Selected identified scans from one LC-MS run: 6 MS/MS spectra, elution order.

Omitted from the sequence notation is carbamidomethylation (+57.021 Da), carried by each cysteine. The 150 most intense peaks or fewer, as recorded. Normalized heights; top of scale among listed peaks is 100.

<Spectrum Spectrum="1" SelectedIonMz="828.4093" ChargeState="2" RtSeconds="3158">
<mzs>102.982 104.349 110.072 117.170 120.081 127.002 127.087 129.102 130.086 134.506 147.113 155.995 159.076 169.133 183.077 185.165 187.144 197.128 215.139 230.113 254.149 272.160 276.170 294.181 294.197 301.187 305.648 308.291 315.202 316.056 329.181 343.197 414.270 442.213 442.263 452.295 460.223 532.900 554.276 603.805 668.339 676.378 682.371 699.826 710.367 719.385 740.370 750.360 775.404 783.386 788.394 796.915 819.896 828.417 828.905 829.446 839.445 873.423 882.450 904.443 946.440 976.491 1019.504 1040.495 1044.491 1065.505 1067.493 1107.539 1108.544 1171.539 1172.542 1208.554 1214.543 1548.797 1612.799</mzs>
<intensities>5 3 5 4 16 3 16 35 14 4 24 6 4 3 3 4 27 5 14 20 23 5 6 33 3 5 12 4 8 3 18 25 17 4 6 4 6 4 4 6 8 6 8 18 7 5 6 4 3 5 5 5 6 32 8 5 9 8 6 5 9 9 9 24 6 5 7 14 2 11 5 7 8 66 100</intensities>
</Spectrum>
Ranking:
1. LTGAVMHYGNM(ox)K(ac)FK via the M+1 peak [strong, 90%]
2. LTGAVMHYGN(deam)M(ox)K(ac)FK [very weak, 5%]
The 1 Da shift has two readings: isotope or deamidation.
Modifications: oxidation on M11 and acetylation on K12
Formula: C74H115N19O20S2
Theoretical neutral mass: 1653.8007 Da
Observed mass: 1654.804 Da (M+1 peak)
Order taken from the database: L1-T2, M6-H7, G9-N10, M11-K12
Peak annotations (best match):
ion	m/z
immonium H	110.072
immonium F	120.081
y1-H2O	129.102
y1-NH3	130.086
y1	147.113
a2	187.144
b2-H2O	197.128
b2	215.139
internal-TGA	230.113
b3-H2O	254.149
b3	272.160
y2-H2O	276.170
y2	294.181
a4	315.202
internal-TGAV	329.181
b4	343.197
a5	414.270
b5	442.263
a7	682.371
b7	710.367
b8	873.423
b10	1044.491

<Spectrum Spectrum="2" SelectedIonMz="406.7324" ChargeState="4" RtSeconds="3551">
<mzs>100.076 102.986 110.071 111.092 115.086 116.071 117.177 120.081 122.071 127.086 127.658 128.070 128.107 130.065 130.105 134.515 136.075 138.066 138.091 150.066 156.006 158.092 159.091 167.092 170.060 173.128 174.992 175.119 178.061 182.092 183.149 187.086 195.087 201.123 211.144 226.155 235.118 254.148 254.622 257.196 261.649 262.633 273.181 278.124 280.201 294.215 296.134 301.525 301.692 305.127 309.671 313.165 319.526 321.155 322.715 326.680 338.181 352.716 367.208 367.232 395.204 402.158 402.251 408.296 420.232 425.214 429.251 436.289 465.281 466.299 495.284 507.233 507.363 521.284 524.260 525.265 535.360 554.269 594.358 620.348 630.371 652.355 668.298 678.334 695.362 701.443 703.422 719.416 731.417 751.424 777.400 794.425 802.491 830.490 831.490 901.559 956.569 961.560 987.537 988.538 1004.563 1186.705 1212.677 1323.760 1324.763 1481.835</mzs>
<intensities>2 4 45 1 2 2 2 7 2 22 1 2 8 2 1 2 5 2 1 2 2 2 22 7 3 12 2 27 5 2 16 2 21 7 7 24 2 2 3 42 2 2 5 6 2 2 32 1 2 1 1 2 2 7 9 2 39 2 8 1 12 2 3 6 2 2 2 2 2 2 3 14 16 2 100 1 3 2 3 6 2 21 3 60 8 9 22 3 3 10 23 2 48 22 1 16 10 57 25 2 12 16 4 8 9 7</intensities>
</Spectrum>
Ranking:
1. VTGHPKPIVK(carb)WYR [strong, 85%]
2. none of these [very weak, 15%]
Modifications: carbamylation on K10
Formula: C77H118N22O17
Theoretical neutral mass: 1622.9045 Da
Mass error: -2.5 ppm
Observed mass: 1622.900 Da
Order taken from the database: V1-T2, G3-H4, P5-K6, P7-I8
Peak annotations:
ion	m/z
immonium H	110.071
immonium Y	136.075
y1-NH3	158.092
immonium W	159.091
internal-GH-CO	167.092
a2	173.128
y1	175.119
internal-PI-CO	183.149
internal-GH	195.087
b2	201.123
internal-PI	211.144
internal-PK	226.155
internal-HP	235.118
y3++	262.633
internal-TGH-H2O	278.124
internal-TGH	296.134
y2-NH3	321.155
y2	338.181
a4	367.208
b4	395.204
internal-GHPK	420.232
internal-PKPI	436.289
b9++	465.281
y3-NH3	507.233
y3	524.260
y3 iso1	525.265
internal-PKPIV	535.360
b6	620.348
y4-NH3	678.334
y4	695.362
y5-NH3	777.400
y5	794.425
a8	802.491
b8	830.490
b8 iso1	831.490
y7-NH3	987.537
y7-NH3 iso1	988.538
y7	1004.563
y9-NH3	1212.677

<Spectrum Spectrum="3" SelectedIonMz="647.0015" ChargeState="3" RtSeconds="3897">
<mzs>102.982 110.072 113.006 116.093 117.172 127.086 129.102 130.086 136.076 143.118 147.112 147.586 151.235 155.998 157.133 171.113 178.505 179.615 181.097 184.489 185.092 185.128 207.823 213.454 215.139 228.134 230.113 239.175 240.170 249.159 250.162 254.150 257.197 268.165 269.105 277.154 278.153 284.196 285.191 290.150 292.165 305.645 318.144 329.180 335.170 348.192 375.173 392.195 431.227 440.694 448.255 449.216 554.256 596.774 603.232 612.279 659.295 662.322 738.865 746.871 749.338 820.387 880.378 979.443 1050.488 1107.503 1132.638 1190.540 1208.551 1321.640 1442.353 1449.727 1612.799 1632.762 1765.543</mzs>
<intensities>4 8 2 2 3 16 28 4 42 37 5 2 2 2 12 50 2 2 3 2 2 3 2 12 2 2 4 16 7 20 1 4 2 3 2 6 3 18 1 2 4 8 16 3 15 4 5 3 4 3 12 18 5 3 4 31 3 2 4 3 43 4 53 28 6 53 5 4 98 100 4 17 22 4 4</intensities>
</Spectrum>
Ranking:
1. VAIYK(ac)LTGAVMHYGNMK via the M+1 peak [very strong, 99%]
Modifications: acetylation on K5
Formula: C88H140N22O23S2
Theoretical neutral mass: 1936.9903 Da
Observed mass: 1937.983 Da (M+1 peak)
Order taken from the database: V1-A2, Y4-K5
Peak annotations:
ion	m/z
immonium H	110.072
y1-H2O	129.102
y1-NH3	130.086
immonium Y	136.076
a2	143.118
y1	147.112
internal-AI-CO	157.133
b2	171.113
internal-AI	185.128
internal-LT	215.139
internal-GAV	228.134
internal-TGA	230.113
internal-IY-CO	249.159
internal-IY-CO iso1	250.162
internal-MH	269.105
internal-IY	277.154
y2	278.153
b3	284.196
internal-TGAV	329.180
internal-AIY	348.192
y6++	375.173
y3	392.195
y7++	440.694
y4	449.216
y10++	554.256
y5	612.279
y6	749.338
y7	880.378
y8	979.443
y9	1050.488
y10	1107.503
y11-H2O	1190.540
y11	1208.551
y12	1321.640

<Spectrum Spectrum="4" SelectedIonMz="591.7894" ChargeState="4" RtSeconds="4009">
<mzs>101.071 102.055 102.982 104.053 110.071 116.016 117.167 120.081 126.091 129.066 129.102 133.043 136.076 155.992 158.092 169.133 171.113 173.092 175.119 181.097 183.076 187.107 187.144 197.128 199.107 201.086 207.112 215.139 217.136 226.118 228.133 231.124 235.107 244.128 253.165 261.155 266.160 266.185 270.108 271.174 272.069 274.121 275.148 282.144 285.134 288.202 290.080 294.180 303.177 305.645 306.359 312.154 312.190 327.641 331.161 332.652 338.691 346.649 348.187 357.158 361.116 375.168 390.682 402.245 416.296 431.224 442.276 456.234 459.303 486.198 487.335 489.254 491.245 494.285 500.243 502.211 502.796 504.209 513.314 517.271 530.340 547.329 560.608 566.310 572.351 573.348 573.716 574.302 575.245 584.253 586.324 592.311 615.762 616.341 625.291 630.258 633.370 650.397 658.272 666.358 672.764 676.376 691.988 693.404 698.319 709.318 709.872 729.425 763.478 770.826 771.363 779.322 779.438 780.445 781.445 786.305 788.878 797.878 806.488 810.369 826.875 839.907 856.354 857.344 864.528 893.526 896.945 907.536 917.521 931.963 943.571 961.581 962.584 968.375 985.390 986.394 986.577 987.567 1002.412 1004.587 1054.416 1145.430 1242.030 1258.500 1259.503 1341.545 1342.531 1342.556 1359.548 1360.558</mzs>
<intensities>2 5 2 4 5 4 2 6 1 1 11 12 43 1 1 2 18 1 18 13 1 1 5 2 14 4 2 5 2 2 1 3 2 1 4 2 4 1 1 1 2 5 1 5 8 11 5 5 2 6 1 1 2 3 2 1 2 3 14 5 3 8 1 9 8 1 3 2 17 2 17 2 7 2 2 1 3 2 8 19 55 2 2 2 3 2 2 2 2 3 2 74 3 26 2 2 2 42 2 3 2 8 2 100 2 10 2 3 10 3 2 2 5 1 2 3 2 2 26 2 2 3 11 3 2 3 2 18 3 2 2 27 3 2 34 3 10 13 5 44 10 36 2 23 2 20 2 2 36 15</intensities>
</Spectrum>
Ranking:
1. K(ac)HNNCMAECLTPTIYAKLR via the M+2 peak [strong, 90%]
Modifications: acetylation on K1
Formula: C100H164N30O30S3
Theoretical neutral mass: 2361.1392 Da
Observed mass: 2363.128 Da (M+2 peak)
Order taken from the database: K1-T11
Peak annotations:
ion	m/z
immonium E	102.055
immonium M	104.053
immonium H	110.071
immonium K(ac)-NH3	126.091
immonium C(cam)	133.043
immonium Y	136.076
y1-NH3	158.092
y1	175.119
y2-NH3	271.174
y2	288.202
y3	416.296
y4	487.335
y5-NH3	633.370
y5	650.397
y6	763.478
y7	864.528
y8-H2O	943.571
y8	961.581
y8 iso1	962.584

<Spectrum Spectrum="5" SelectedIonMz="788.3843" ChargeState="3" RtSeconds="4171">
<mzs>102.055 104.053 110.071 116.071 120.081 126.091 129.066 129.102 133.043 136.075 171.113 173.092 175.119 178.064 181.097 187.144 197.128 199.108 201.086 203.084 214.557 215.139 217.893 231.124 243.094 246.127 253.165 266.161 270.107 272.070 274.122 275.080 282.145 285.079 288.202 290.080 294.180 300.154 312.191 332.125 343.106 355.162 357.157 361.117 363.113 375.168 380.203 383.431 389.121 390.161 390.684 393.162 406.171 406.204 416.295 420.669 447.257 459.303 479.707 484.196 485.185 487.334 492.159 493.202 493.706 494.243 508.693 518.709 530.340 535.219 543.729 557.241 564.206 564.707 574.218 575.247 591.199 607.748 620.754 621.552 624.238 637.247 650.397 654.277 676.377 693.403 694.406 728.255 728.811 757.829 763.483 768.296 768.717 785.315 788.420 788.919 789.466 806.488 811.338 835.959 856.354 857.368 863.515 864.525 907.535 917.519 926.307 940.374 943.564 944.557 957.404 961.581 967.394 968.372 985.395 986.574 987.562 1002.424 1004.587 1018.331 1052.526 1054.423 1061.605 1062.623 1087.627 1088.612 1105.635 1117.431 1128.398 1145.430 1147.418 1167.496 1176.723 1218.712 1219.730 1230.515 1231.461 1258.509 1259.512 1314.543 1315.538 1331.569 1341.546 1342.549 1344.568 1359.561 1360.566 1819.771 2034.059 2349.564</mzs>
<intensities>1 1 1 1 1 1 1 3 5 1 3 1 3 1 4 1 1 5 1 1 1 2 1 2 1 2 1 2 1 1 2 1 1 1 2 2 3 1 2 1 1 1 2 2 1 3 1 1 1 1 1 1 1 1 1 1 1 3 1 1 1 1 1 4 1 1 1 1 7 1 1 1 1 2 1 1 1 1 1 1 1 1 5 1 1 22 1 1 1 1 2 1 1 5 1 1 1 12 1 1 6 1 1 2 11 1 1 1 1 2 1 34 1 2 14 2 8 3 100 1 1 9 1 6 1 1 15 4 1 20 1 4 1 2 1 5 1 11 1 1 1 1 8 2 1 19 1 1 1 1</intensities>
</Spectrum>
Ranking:
1. KHNNCMAECLTPTIYAK(carb)LR [strong, 90%]
Modifications: carbamylation on K17
Formula: C99H163N31O30S3
Theoretical neutral mass: 2362.1344 Da
Mass error: -1.4 ppm
Observed mass: 2362.131 Da
Order taken from the database: K1-H2
Peak annotations:
ion	m/z
immonium E	102.055
immonium M	104.053
immonium H	110.071
immonium C(cam)	133.043
immonium Y	136.075
internal-TP-CO	171.113
internal-AE-CO	173.092
y1	175.119
internal-TP-H2O	181.097
internal-LT-CO	187.144
internal-LT-H2O	197.128
internal-TP	199.108
internal-AE	201.086
internal-MA	203.084
internal-LT	215.139
internal-CL-CO	246.127
b2	266.161
internal-EC-H2O	272.070
internal-CL	274.122
internal-NC	275.080
internal-TPT-H2O	282.145
y2	288.202
internal-EC	290.080
internal-LTP-H2O	294.180
internal-TPT	300.154
internal-LTP	312.191
internal-MAE	332.125
internal-AEC-H2O	343.106
internal-CLT-H2O	357.157
internal-AEC	361.117
internal-CMA	363.113
internal-CLT	375.168
b3	380.203
internal-NNC	389.121
b6++	393.162
y3	459.303
b8-H2O++	484.196
internal-CMAE	492.159
b8++	493.202
b8++ iso1	493.706
b4	494.243
y4	530.340
b9-NH3++	564.707
b10-H2O++	620.754
b5-NH3	637.247
b5	654.277
y5-NH3	676.377
y5	693.403
y5 iso1	694.406
b12++	728.811
b6-NH3	768.296
b6	785.315
y6	806.488
b7	856.354
y7	907.535
a8	957.404
b8-H2O	967.394
b8-NH3	968.372
b8	985.395
y8-H2O	986.574
y8-NH3	987.562
y8	1004.587
y9-H2O	1087.627
y9-NH3	1088.612
y9	1105.635
a9	1117.431
b9-NH3	1128.398
b9	1145.430
y10	1218.712
a10	1230.515
b10	1258.509
b10 iso1	1259.512
a11	1331.569
b11-H2O	1341.546
b11-H2O iso1	1342.549
b11	1359.561
b11 iso1	1360.566

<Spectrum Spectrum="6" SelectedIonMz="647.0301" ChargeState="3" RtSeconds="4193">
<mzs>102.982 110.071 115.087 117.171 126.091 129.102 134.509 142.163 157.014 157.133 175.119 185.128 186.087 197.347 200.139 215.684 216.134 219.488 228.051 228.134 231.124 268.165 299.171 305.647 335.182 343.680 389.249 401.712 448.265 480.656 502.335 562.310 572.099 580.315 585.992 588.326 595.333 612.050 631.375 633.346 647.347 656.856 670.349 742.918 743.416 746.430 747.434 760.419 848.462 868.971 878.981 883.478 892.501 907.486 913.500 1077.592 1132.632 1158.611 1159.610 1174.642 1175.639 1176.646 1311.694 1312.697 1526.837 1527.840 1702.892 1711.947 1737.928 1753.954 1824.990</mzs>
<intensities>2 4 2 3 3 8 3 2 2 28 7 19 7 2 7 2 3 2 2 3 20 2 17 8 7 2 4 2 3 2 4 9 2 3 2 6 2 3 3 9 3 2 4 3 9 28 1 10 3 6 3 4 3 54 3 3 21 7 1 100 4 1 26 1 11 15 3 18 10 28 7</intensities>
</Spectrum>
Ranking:
1. LANLSKHPK(ac)FEEILTR via the M+1 peak [very strong, 99%]
Modifications: acetylation on K9
Formula: C88H144N24O25
Theoretical neutral mass: 1937.0734 Da
Observed mass: 1938.068 Da (M+1 peak)
Order taken from the database: S5-K6, L14-T15
Peak annotations:
ion	m/z
immonium H	110.071
immonium K(ac)-NH3	126.091
a2	157.133
y1	175.119
b2	185.128
internal-AN	186.087
internal-NL-CO	200.139
internal-SK	216.134
internal-NL	228.134
internal-PK(ac)	268.165
b3	299.171
y3	389.249
y4	502.335
y5	631.375
b7-H2O	746.430
b7-H2O iso1	747.434
y6	760.419
y14-NH3++	868.971
y7	907.486
y8	1077.592
y9	1174.642
y9 iso1	1175.639
y9 iso2	1176.646
y10	1311.694
y10 iso1	1312.697
y12	1526.837
y12 iso1	1527.840
y14	1753.954
y15	1824.990

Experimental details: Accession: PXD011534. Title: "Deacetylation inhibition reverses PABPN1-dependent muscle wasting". The sample originates from Mus musculus. Recorded for this sample: genotype: PABPN1 knockdown (shRNA); extract: acetyl-lysine peptide enrichment. Peptides were produced with trypsin as the protease. Instrument = Q Exactive.